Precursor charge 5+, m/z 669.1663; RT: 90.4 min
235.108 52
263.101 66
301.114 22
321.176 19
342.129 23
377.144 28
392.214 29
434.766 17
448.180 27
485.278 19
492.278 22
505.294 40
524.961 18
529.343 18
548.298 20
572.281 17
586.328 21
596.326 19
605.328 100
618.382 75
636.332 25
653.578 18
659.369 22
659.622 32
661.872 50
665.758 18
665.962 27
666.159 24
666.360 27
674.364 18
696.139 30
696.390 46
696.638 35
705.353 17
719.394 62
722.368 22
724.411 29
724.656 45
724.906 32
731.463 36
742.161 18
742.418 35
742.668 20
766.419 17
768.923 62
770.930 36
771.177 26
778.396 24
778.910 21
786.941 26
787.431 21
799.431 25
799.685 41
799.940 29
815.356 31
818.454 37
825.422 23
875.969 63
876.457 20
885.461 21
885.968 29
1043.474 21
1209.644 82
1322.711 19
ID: FDNALFHAERAIGIITHILPEDHLLLASSK
Assignment confidence: confident, 99%
Chemical formula: C153H241N41O43; Matched intensity: 51%; Protein: Amyloid protein-binding protein 2 (APPBP2, Q92624); Residues: 350-379; Neutral mass: 3340.795 Da; Order not fixed by the main ion series: F1-D2, L5-I14, I15-T16, P20-E21, S28-K30
Explained peaks:
  235.108 a2
  263.101 b2
  301.114 DNA internal
  321.176 y3
  342.129 PED internal
  377.144 b3
  392.214 y4
  434.766 y8^2
  448.180 b4
  492.278 y9^2
  505.294 y5
  524.961 y14^3
  596.326 y11-H2O^2
  605.328 y11^2
  618.382 y6
  636.332 b17^3
  661.872 y12^2
  665.758 parent-NH3^5
  665.962 parent-NH3^5 13C
  666.159 parent-NH3^5 13C2
  666.360 parent-NH3^5 13C3
  705.353 PEDHLL internal
  731.463 y7
  778.396 b14^2
  786.941 y14^2
  825.422 b22^3
  876.457 b16-H2O^2
  885.461 b16^2
  885.968 b16^2 13C
  1209.644 y11
  1322.711 y12

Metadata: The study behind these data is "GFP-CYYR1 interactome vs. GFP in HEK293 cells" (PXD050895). Taxon: Homo sapiens. Experimental condition: strain: HEK293; material: cell lysate; extract: GFP-Trap affinity pull-down. Digested with trypsin. Acquired on Q Exactive HF-X with HCD.